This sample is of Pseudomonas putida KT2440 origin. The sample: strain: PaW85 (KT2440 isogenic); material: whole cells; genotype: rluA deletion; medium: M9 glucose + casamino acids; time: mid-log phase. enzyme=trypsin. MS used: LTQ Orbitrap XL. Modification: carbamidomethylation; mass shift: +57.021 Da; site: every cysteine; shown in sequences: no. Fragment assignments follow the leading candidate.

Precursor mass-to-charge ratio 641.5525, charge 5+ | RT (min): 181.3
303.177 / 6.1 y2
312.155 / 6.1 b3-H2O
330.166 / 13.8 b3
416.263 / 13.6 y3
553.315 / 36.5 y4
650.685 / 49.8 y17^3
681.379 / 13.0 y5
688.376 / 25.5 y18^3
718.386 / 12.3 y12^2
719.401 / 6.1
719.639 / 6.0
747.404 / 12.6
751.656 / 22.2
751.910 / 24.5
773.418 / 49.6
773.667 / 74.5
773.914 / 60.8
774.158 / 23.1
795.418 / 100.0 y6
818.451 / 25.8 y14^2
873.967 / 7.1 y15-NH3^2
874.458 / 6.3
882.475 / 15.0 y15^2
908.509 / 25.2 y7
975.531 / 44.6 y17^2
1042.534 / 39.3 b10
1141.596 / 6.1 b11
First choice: LSELAKVEGDVISVQSLKDANVINQHIQR
Confidence in the match: 0.90
Mods: none
Elemental formula: C138H235N41O46
Theoretical neutral mass: 3202.7310 Da
Error: -1.5 ppm
Bond coverage: 13 of 28
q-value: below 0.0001
Protein's organism: Pseudomonas putida
Neutral mass: 3202.726 Da
Residues whose order the peaks leave open: L1-E3, L4-D10, S13-V14, S16-L17, K18-V22, Q28-R29